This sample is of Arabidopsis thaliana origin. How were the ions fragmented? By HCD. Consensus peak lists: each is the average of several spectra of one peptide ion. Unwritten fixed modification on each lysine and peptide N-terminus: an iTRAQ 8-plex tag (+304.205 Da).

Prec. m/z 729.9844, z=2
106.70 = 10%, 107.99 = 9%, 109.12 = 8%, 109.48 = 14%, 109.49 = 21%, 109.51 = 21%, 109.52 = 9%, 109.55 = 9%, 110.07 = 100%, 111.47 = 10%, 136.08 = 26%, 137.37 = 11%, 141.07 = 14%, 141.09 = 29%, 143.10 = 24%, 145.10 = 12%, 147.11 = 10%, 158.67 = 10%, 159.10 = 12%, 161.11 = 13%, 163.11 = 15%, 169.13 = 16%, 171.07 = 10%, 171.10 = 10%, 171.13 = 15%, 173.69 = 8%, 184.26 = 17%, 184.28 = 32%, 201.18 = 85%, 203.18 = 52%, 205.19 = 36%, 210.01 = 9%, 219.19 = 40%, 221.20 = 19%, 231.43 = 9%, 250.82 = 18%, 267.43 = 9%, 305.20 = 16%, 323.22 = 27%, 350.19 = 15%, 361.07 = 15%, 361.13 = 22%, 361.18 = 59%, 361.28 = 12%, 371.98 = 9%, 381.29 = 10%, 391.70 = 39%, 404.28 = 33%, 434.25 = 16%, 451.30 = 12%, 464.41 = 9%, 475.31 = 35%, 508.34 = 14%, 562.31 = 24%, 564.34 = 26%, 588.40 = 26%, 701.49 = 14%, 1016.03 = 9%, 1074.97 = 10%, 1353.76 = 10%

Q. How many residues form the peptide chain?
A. It has 8 residues.

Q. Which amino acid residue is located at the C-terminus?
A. K, that is, lysine.

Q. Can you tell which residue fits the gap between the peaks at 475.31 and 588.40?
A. A gap of 113.09 fits leucine or isoleucine (L/I), residue mass 113.08.

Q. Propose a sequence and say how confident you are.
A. VALLHLGK (99%)

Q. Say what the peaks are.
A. immonium H (110.07); b2 (475.31); b1 (404.28); b3 (588.40); intact tag (305.20); y2 (508.34); b4 (701.49); y1 (451.30)

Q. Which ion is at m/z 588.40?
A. For m/z 588.40, the assignment is b3: the first 3 residues (VAL), charge 1+.